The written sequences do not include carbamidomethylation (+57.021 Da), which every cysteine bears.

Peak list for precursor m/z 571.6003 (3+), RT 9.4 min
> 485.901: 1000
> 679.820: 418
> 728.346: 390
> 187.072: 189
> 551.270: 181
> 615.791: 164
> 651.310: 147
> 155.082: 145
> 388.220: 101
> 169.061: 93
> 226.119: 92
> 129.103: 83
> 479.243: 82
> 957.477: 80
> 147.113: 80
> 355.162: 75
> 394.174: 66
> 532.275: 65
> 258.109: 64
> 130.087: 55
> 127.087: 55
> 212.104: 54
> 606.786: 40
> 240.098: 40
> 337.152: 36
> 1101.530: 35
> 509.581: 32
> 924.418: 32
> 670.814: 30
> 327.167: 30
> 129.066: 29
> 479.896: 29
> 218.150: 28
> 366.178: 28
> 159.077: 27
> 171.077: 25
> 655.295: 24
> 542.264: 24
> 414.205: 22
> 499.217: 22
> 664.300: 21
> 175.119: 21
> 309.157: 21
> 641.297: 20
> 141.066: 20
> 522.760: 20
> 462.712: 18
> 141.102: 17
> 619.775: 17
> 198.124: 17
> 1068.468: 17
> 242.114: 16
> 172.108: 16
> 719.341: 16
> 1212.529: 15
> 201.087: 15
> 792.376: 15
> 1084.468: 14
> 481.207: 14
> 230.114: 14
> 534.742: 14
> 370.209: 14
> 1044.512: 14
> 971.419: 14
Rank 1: EGAPGAEGSPGRDGSP[Oxidation]GAK
Conf.: fair
Precursor neutral mass: 1711.779 Da
Identified fragments: int(PG-CO) = 127.09; int(GA) = 129.07; y(1)-H2O = 129.10; y(1)-NH3 = 130.09; y(1) = 147.11; int(PG) = 155.08; a(2) = 159.08; b(2)-H2O = 169.06; int(P[Oxidation]G) = 171.08; b(2) = 187.07; int(AE) = 201.09; y(2) = 218.15; int(GAP) = 226.12; a(3) = 230.11; b(3)-H2O = 240.10; int(GSP) = 242.11; b(3) = 258.11; a(4) = 327.17; b(4)-H2O = 337.15; b(4) = 355.16; y(4)-H2O = 370.21; y(4) = 388.22; b(5)-H2O = 394.17; y(10)(2+) = 479.24; y(16)(3+) = 485.90; int(PGAEGS) = 499.22; y(17)(3+) = 509.58; y(11)(2+) = 522.76; y(6) = 532.28; y(12)-H2O(2+) = 542.26; y(12)(2+) = 551.27; y(13)-H2O(2+) = 606.79; y(13)(2+) = 615.79; b(14)(2+) = 619.78; y(14)(2+) = 651.31; y(15)-H2O(2+) = 670.81; y(15)(2+) = 679.82; y(16)-H2O(2+) = 719.34; y(16)(2+) = 728.35; y(18)(2+) = 792.38; y(10) = 957.48; y(11) = 1044.51; y(12) = 1101.53

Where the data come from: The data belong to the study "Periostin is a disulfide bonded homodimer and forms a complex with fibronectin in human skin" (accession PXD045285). The sample comes from Homo sapiens. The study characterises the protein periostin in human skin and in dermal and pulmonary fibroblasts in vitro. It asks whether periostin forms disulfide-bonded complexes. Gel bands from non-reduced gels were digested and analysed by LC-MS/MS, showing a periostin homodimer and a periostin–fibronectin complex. Sample details: material: skin; fraction: upper gel band. Protease used: trypsin. Mass spectrometer Orbitrap Eclipse, fragmentation HCD.